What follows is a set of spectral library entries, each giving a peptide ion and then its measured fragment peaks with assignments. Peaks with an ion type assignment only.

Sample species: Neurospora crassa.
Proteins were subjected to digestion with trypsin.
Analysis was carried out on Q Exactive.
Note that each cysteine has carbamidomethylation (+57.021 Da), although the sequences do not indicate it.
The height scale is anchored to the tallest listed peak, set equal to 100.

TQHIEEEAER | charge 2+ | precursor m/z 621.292
110.07 (100%) "immonium H"; 762.33 (95%) "y6"
875.41 (81%) "y7"; 1012.47 (53%) "y8"
175.12 (49%) "y1"; 367.17 (46%) "b3"
506.74 (44%) "y8 2+"; 223.16 (40%) "int HI-CO"
633.28 (28%) "y5"; 251.15 (25%) "int HI"
375.20 (17%) "y3"; 504.24 (15%) "y4"
349.16 (14%) "b3-H2O"; 230.11 (14%) "b2"
744.31 (13%) "y6-H2O"; 158.09 (10%) "y1-NH3"
362.18 (9%) "int HIE-H2O"; 112.09 (7%) "immonium R-NH3"
745.31 (6%) "y6-NH3"; 561.76 (6%) "y9-H2O 2+"
213.09 (6%) "b2-NH3"; 358.17 (4%) "y3-NH3"
201.09 (4%) "int EA"; 101.07 (2%) "immonium Q"
212.10 (2%) "b2-H2O"; 509.24 (2%) "int HIEE"
480.26 (2%) "b4"; 202.12 (2%) "a2"
259.09 (2%) "int EE"; 380.19 (2%) "int HIE"
How sure: 99%